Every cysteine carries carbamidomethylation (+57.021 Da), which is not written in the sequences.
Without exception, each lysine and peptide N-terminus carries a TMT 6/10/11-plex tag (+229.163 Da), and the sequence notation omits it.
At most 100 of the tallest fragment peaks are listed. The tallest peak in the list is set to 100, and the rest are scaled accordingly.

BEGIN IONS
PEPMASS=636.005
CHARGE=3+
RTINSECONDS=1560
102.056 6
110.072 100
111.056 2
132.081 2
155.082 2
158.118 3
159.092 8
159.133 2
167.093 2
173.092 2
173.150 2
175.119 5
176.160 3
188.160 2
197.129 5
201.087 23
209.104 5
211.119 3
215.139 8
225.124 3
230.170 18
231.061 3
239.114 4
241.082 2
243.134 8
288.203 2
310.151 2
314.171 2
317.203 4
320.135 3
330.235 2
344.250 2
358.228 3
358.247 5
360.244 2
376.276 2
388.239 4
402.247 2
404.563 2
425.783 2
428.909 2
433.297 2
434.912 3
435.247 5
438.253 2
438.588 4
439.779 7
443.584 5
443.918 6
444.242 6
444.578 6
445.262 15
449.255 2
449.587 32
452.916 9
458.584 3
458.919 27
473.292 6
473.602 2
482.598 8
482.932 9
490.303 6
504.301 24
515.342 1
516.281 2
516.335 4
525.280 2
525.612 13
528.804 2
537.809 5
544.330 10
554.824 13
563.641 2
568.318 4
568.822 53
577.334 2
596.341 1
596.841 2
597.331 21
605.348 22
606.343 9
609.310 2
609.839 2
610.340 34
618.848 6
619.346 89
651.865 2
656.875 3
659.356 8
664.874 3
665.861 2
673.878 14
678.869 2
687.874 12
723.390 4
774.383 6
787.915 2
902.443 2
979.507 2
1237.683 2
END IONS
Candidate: QKYEETHAELEA
Conf.: 0.99
Elemental formula: C78[13C]8H134N18[15N]2O28
Calculated monoisotopic mass: 1904.9886 Da
Intensity explained: 52%
Bonds covered: 9 of 11
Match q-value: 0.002
Assigned peaks: b1 358.23, b2^2 358.25, b3^2 439.78, b4^2 504.30, b5^2 568.82, b6 1237.68, b6^2 619.35, b7^2 687.87, b8^2 723.39, b9^2 787.92, y2-H2O 201.09, y3-H2O 314.17, b6-H2O^2 610.34, b7-H2O^2 678.87, a1 330.24, int. HA 209.10, int. TH-CO 211.12, int. EL-CO 215.14, int. EL-H2O 225.12, int. TH 239.11, int. EL 243.13, int. THA 310.15, E immonium 102.06, H immonium 110.07, cleaved tag 230.17

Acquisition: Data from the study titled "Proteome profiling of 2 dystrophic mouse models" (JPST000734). Source species: Mus musculus. Sample conditions: strain: C57BL/6 background; material: tibialis anterior muscle; health: mixed: healthy and Duchenne muscular dystrophy models; time: 80 weeks of age; multiplexed genotypes: wild type, mdx, mdx52 (3 mice each); fraction: IEF fraction 48. The protease here was trypsin. Instrument and fragmentation method: Q Exactive, HCD.